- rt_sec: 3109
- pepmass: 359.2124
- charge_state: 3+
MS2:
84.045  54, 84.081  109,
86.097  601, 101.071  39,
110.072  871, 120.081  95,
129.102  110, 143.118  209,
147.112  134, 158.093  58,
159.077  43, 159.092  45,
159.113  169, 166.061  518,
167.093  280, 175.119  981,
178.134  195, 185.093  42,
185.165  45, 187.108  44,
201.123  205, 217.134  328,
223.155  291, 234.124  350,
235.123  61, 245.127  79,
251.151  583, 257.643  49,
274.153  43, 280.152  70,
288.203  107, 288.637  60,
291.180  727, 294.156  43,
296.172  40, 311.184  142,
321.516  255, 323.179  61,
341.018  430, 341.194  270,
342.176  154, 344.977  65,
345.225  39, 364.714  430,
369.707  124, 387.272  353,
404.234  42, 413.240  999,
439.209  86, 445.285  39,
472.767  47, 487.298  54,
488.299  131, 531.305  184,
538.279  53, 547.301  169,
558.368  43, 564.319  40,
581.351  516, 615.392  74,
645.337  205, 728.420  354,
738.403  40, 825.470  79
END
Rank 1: LHPFH(+57.02)VIR
Certainty: 90%
Modifications: carbamidomethylation on H5
Molecular formula: C51H78N16O10
Monoisotopic mass: 1074.6087 Da
Matched intensity: 60%
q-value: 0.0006
Precursor neutral mass: 1074.615 Da
Residues the ladder does not order: none
Assignments:
y(1) 175.119
y(2) 288.203
y(3) 387.272
y(4) 581.351
y(4)++ 291.180
y(5) 728.420
y(5)++ 364.714
y(6) 825.470
y(6)++ 413.240
y(7)+++ 321.516
b(2) 251.151
y(1)-NH3 158.093
y(4)-NH3 564.319
a(2) 223.155
int. PF-CO 217.134
int. PF 245.127
int. H(+57.02)V 294.156
int. PFH(+57.02) 439.209
int. PFH(+57.02)V 538.279
L/I immonium 86.097
H immonium 110.072
F immonium 120.081

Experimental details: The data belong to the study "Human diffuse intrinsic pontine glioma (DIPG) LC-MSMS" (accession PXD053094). The sample was taken from Homo sapiens. Recorded for this sample: material: anti-Flag immunoprecipitate from whole-cell lysate; extract: Flag affinity pull-down, SDS-PAGE gel bands. The peptides result from digestion with trypsin. MS/MS on Q Exactive HF, fragmentation by HCD.